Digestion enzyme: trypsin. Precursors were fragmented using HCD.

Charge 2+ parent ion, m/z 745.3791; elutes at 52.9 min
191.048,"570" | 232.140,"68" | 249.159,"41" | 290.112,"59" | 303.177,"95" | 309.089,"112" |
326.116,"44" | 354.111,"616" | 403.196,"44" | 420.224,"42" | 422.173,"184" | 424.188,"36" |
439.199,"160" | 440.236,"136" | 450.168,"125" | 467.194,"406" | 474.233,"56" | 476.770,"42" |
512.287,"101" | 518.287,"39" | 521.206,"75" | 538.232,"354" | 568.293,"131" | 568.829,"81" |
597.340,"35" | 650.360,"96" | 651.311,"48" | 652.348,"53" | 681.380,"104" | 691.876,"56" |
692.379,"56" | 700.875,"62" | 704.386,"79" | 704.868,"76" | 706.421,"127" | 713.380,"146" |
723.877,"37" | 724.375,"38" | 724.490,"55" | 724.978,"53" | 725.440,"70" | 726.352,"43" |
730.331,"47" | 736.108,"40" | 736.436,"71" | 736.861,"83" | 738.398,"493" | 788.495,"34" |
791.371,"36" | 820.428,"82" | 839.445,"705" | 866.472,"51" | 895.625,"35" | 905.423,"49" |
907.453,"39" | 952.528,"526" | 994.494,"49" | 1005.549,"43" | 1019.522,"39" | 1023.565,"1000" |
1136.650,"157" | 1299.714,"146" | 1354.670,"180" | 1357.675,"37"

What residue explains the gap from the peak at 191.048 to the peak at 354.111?
Taking the difference yields 163.063, in agreement with tyrosine (Y), residue mass 163.063.

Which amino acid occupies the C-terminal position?
R (arginine).

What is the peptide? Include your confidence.
* [Carbamyl]-M[Oxidation]YIALTGLQHAGR - 99%

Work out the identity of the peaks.
y2 (232.140), y3 (303.177), y4 (440.236), y5 (568.293), y6 (681.380), y7 (738.398), y8 (839.445), y8^2 (420.224), y9 (952.528), y9^2 (476.770), y10 (1023.565), y10^2 (512.287), y11 (1136.650), y11^2 (568.829), y12 (1299.714), y12^2 (650.360), b1 (191.048), b2 (354.111), b3 (467.194), b4 (538.232), b5 (651.311), y10-H2O (1005.549), b2-CH4SO (290.112), b3-CH4SO (403.196), b4-CH4SO (474.233), b7-H2O (791.371), a2 (326.116), a3 (439.199), precursor-CH4SO^2 (713.380), precursor-NH3^2 (736.861)

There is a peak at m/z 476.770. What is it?
Identity of m/z 476.770: y9^2 - the last 9 residues (LTGLQHAGR), charge 2+.

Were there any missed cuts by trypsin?
None present.

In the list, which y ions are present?
y2, y3, y4, y5, y6, y7, y8, y9, y10, y11 and y12.